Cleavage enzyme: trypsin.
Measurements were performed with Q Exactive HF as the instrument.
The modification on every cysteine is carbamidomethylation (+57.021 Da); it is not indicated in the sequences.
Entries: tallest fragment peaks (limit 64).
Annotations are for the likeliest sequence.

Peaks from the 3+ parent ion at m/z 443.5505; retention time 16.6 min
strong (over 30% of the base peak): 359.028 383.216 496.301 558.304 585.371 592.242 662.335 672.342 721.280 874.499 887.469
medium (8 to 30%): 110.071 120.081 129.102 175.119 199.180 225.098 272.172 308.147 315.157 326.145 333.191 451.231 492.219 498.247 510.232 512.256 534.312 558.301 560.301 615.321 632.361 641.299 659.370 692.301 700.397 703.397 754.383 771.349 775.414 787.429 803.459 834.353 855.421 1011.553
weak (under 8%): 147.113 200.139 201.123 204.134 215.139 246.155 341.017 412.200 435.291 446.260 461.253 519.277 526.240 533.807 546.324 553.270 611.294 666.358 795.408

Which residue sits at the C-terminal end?
That is lysine (K).

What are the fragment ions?
- 147.113: y1+
- 333.191: y2+
- 461.253: y3+
- 558.304: y4+
- 615.321: y5+
- 672.342: y6+
- 326.145: b3+
- 510.232: b5+
- 771.349: b8+
- 129.102: y1-H2O+
- 492.219: b5-H2O+
- 110.071: immonium H
- 120.081: immonium F

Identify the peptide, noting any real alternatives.
#1 STHPSFGGPQWK [99%]
Further peaks fit a co-eluting peptide: LISHAGSLTNLAK, 3+, precursor 442.26. Ions: y5+ 546.324, b7+ 666.358, y8+ 803.459, y9+ 874.499, y10+ 1011.553